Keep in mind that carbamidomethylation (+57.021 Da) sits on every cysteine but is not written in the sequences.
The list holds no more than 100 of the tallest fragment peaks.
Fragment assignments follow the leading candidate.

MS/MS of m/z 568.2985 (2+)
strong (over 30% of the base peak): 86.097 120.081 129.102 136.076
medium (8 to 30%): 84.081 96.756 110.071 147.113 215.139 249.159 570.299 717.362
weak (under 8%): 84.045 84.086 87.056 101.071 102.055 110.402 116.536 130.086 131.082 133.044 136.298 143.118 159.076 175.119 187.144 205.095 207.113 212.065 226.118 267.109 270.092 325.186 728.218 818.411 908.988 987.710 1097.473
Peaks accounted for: y1 +R at 175.12, y6 at 570.30, y7 +F at 717.36, y8 +T at 818.41, b2 +FG at 205.10, int(LT-CO) at 187.14, int(LT) at 215.14, L/I immonium at 86.10, F immonium at 120.08
Proposed peptide: FGLTFGSPGPR (99%)
Mods: none; Formula: C53H78N14O14; Intensity explained: 43%; Bonds covered: 5 of 10; Source protein: Tropomodulin (TRIADDRAFT_49736, B3RI12); Protein positions: 275-285; Observed mass: 1134.582 Da; Order not shown by the fragments: F1-G2, G6-P10

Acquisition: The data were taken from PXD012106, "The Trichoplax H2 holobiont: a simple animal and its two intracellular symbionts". The sample originates from Trichoplax sp. H2. Conditions of this sample: material: whole animals. Cleaved with trypsin. The instrument in this experiment was Q Exactive; ions were fragmented by HCD.